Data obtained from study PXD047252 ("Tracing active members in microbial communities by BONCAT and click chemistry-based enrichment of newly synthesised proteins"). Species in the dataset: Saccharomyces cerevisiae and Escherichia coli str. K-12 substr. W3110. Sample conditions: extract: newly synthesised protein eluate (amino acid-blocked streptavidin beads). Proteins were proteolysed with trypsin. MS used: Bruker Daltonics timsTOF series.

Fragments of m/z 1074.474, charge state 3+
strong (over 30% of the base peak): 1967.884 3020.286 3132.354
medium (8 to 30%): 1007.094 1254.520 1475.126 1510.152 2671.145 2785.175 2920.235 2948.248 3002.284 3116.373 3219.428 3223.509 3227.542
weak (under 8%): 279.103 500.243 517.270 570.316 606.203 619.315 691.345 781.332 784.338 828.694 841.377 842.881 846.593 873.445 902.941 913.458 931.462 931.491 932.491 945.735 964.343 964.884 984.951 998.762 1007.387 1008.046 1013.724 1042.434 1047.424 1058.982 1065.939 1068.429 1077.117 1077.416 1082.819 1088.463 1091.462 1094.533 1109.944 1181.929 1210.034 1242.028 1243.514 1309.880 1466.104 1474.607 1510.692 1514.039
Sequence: VSIDTSSLQYENDDLMRPDFNNDDYAIA
Confidence: probable
Could also be: none
Elemental formula: C137H205N35O53S
Matched intensity: 36%
Protein's organism: Escherichia coli
Measured neutral mass: 3220.400 Da
Specificity: one end was not made by the enzyme
Order not shown by the fragments: V1-Q9, E11-R17, P18-D19, F20-N21, N22-D24
Fragment assignments: 781.33 y(7) | 1042.43 y(9) | 1254.52 y(11) | 931.46 b(9) | 1094.53 b(10) | 1967.88 b(17) | 2785.18 b(24) | 2948.25 b(25) | 1474.61 b(25)²⁺ | 1510.15 b(26)²⁺ | 3132.35 b(27) | 913.46 b(9)-H2O | 1466.10 b(25)-NH3²⁺ | 3002.28 b(26)-NH3 | 2920.24 a(25)